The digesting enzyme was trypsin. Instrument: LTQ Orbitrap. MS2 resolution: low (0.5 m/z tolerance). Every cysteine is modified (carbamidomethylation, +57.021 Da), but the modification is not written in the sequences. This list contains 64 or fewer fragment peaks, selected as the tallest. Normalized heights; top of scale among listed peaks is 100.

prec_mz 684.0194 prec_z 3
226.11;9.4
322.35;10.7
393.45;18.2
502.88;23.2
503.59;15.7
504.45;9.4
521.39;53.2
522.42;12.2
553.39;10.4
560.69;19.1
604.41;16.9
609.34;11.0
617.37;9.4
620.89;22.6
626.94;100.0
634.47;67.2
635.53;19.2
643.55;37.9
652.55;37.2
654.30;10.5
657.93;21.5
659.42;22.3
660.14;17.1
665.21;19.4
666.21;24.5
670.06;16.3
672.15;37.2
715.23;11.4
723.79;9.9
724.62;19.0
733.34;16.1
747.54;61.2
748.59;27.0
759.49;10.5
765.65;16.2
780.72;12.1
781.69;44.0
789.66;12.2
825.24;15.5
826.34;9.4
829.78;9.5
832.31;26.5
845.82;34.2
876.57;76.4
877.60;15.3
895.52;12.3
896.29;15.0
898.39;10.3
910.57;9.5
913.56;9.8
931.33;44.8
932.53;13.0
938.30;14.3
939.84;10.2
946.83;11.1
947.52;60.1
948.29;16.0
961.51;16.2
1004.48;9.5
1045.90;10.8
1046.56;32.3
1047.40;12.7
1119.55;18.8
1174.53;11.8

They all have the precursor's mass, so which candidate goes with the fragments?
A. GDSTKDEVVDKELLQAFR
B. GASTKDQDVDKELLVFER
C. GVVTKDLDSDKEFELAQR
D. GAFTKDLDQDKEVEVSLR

Result: A, GDSTKDEVVDKELLQAFR. Matches (b and y ions) = 26 for A, 4 for B, 3 for C and 5 for D.

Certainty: almost certain, 99%
Ion assignments: 322.35 [y2], 393.45 [y3], 502.88 [y8 2+], 521.39 [y4], 522.42 [y4 isotope], 560.69 [y9 2+], 604.41 [b6], 617.37 [y5-NH3], 626.94 [y16 3+], 634.47 [y5], 635.53 [y5 isotope], 643.55 [b12-H2O 2+], 652.55 [b12 2+], 659.42 [y11 2+], 733.34 [b7], 747.54 [y6], 748.59 [y6 isotope], 765.65 [b14 2+], 781.69 [y13 2+], 829.78 [b15 2+], 845.82 [y14 2+], 876.57 [y7], 877.60 [y7 isotope], 896.29 [y15 2+], 939.84 [y16 2+], 1046.56 [b10], 1047.40 [b10 isotope], 1119.55 [y9], 1174.53 [b11]